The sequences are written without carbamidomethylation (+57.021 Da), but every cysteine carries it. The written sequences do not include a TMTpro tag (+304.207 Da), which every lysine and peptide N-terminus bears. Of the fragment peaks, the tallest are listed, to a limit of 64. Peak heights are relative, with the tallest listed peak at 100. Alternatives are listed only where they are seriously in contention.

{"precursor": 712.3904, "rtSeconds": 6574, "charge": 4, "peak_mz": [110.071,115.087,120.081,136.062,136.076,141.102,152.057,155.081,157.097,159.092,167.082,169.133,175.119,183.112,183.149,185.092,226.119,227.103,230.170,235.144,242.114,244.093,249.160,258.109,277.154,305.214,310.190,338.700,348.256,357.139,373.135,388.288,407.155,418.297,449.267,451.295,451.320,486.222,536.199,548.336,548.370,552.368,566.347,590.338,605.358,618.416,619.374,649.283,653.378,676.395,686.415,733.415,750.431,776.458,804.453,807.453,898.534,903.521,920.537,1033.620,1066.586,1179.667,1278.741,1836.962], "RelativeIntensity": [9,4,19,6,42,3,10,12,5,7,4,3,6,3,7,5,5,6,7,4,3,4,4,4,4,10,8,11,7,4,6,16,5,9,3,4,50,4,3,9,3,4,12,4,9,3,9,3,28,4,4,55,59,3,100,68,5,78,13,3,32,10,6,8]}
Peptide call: GSVAGGAVYLVYDQELLGPSDK, near certain
PTMs: only the fixed ones | Elemental formula: C116[13C]14H206N26[15N]4O40 | Calculated mass: 2845.5359 Da | Error: -1.2 ppm | Explained intensity: 77% | Cleavages seen: 17 of 21 | Protein match: MICOS complex subunit MIC13 (Micos13, M0R719) | Residues: 15-36 | Residues whose order the peaks leave open: G1-S2, Y12-E15
Assigned peaks:
ion	m/z
y1 +K	451.320
y2 +D	566.347
y3 +S	653.378
y4 +P	750.431
y5 +G	807.453
y6 +L	920.537
y7 +L	1033.620
b2 +GS	449.267
b3 +V	548.336
b4 +A	619.374
b5 +G	676.395
b6 +G	733.415
b7 +A	804.453
b8 +V	903.521
b9 +Y	1066.586
b10 +L	1179.667
b11 +V	1278.741
a7	776.458
internal GP	155.081
internal PS-CO	157.097
internal PS-H2O	167.082
internal PS	185.092
internal GPS	242.114
internal DQ	244.093
internal YL-CO	249.160
internal QE	258.109
internal YL	277.154
internal GPSD	357.139
internal DQE	373.135
internal YDQ	407.155
internal DQEL	486.222
internal YDQE	536.199
imm(Y)	136.076
whole tag	305.214

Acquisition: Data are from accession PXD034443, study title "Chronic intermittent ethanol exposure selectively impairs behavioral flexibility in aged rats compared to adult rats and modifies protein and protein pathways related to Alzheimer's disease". Species sampled: Rattus norvegicus. Sample conditions: material: hippocampus; time: young adult (8 weeks old at start); extract: phosphopeptide enrichment; tmt mix: ethanol gavage and water gavage rats; fraction: 10. Protease for the digest: trypsin. Instrument: Q Exactive HF.